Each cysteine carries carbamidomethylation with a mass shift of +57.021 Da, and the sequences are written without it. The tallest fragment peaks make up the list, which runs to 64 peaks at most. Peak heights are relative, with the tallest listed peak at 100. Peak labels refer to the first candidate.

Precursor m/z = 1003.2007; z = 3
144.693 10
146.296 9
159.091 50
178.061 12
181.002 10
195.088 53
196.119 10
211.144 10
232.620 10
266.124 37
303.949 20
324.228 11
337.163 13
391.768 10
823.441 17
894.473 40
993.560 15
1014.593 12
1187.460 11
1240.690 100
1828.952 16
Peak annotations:
immonium W 159.091
b2 195.088
int PI 211.144
b3 266.124
int PIL 324.228
b4 337.163
b8 823.441
b9 894.473
b10 993.560
y8 1014.593
y10 1240.690
y16 1828.952
Best match: GHAAPILYAVWAEAGFLPEEELLNLRK (0.90)
Molecular formula: C141H215N35O38
Calculated monoisotopic mass: 3006.5967 Da
Precursor error: -5.5 ppm
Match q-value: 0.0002
Species: Felis catus
Order not fixed by the main ion series: G1-H2, P5-Y8, A12-L17, P18-E19, E20-K27

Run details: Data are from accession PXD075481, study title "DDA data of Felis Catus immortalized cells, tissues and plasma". Material from Felis catus was analysed. Recorded for this sample: material: brain tissue; health: healthy. Enzyme used for proteolysis: trypsin. Spectra from Q Exactive HF, fragmentation method HCD.